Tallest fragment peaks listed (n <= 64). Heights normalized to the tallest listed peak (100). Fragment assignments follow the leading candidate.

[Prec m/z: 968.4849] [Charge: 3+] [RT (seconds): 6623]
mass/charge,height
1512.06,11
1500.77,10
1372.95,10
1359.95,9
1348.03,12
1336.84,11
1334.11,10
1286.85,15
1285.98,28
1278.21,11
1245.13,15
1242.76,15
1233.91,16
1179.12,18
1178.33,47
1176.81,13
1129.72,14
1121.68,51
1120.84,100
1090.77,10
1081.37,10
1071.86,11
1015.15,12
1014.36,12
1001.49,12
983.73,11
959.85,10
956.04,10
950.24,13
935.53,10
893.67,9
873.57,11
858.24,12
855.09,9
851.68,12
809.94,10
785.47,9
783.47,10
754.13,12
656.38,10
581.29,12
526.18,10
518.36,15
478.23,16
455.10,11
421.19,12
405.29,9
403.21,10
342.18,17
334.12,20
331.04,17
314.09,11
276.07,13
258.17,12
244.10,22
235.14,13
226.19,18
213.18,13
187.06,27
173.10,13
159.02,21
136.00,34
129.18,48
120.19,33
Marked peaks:
276.07: y2
405.29: y3
518.36: y4
873.57: y7
1001.49: y8
1129.72: y9
1242.76: y10
1500.77: y12
893.67: y15++
950.24: y16++
1120.84: y19++
1178.33: y20++
1285.98: y22++
187.06: b2
334.12: b3
421.19: b4
129.18: y1-H2O
258.17: y2-H2O
403.21: b4-H2O
159.02: a2
858.24: y14++ or b8-H2O
120.19: imm. F
Peptide matches:
1. DAFSQDPDELATLEEIKQELLLEEK (prob. 99%)
PTMs: none; Elemental formula: C127H203N29O48; Precursor mass error: -0.2 ppm; Share of listed intensity explained: 46%; Cleavages seen: 15 of 24; From protein: RPA-interacting protein B (rpain-b, Q5M782); Residues: 83-107

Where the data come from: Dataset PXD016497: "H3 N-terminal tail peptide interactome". Source organism: Xenopus laevis. Recorded for this sample: material: egg extract; extract: biotinylated H3.3 N-terminal tail peptide pull-down, streptavidin beads. Digestion of the proteins employed trypsin. Measured on Orbitrap Fusion (HCD). Fragment m/z values are accurate only to about 0.5.